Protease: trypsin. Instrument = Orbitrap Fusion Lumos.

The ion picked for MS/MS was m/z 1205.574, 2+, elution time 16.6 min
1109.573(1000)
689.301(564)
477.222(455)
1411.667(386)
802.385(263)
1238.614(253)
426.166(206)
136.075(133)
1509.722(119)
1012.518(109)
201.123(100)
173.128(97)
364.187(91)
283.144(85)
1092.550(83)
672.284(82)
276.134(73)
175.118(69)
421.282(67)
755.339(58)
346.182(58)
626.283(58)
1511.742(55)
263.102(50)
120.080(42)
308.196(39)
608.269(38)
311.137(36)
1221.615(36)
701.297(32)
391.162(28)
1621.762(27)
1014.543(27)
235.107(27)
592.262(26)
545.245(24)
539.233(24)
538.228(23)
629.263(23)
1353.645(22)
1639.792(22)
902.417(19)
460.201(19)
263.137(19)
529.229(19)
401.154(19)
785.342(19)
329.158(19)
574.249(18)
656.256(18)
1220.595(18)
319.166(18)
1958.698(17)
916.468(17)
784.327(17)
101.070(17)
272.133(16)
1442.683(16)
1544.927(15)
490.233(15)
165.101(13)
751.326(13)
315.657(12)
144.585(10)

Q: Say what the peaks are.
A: 175.118 [y1 +R], 346.182 [y3 +GN], 477.222 [y4 +M], 689.301 [y6 +PD], 802.385 [y7 +L], 1012.518 [y9 +PI], 1109.573 [y10 +P], 1238.614 [y11 +E], 1353.645 [y12 +D], 1509.722 [y14 +VG], 201.123 [b2 +TV], 364.187 [b3 +Y], 626.283 [b5 +FD], 272.133 [y2-NH3], 329.158 [y3-NH3], 1092.550 [y10-NH3], 1220.595 [y11-H2O], 608.269 [b5-H2O], 755.339 [b6-H2O], 173.128 [a2], 235.107 [internal FD-CO], 263.102 [internal FD], 263.137 [internal VY], 276.134 [internal FQ], 283.144 [internal YF-CO], 308.196 [internal PPI], 311.137 [internal YF], 391.162 [internal DFQ], 421.282 [internal PPIL], 426.166 [internal YFD], 538.228 [internal FDFQ], 101.070 [imm Q], 120.080 [imm F], 136.075 [imm Y]

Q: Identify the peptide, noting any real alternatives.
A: TVYFDFQVGDEPPILPDMGNR
Match confidence: very high
Close rivals: none in contention